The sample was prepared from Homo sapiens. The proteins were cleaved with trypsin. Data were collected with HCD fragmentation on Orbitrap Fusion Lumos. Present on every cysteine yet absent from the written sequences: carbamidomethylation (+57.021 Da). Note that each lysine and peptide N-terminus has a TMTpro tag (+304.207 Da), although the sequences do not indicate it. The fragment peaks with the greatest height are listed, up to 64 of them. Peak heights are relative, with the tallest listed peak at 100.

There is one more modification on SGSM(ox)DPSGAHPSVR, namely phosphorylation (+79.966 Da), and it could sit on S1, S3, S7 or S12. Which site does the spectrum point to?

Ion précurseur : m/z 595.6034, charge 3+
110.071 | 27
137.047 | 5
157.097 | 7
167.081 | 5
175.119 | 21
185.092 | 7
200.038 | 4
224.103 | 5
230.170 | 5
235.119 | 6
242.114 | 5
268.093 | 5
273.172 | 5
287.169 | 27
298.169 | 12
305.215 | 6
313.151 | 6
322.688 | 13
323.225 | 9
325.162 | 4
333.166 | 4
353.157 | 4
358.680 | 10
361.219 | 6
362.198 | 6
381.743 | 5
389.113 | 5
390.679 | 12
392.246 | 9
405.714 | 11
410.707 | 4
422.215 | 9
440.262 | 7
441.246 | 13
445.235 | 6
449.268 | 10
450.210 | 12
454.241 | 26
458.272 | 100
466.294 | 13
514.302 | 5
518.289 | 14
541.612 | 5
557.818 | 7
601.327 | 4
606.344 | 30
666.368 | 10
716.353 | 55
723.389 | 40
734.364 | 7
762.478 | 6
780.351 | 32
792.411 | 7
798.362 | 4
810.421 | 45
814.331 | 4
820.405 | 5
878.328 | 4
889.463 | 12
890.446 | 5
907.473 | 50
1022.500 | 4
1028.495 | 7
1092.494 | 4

Answer: S3 (SGS(ph)M(ox)DPSGAHPSVR). Ion evidence (b1 at 392.246 and b2 at 449.268) fits S3, not S1. y9^2 at 454.241, y8 at 810.421 and y9 at 907.473 can be explained by S3 but not by S7. Judged by y4 at 458.272, y8 at 810.421 and y9 at 907.473, the fit is to S3 and not to S12.

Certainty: confident
Labelled peaks:
175.119	y1 +R
361.219	y3 +SV
458.272	y4 +P
298.169	y5^2 +H
666.368	y6 +A
723.389	y7 +G
362.198	y7^2
810.421	y8 +S
405.714	y8^2
907.473	y9 +P
454.241	y9^2
1022.500	y10 +D
392.246	b1 +S
449.268	b2 +G
878.328	b5 +S(ph)M(ox)D
440.262	y4-18
441.246	y4-17
792.411	y8-18
889.463	y9-18
890.446	y9-17
445.235	y9-18^2
518.289	b3-98
780.351	b5-98
814.331	b5-64
1092.494	b9-98
157.097	int(PS-28)
167.081	int(PS-18)
185.092	int(PS)
224.103	int(PSG-18)
235.119	int(HP)
242.114	int(PSG)
313.151	int(PSGA)
353.157	int(SGAH)
450.210	int(PSGAH)
110.071	immonium H
305.215	cleaved tag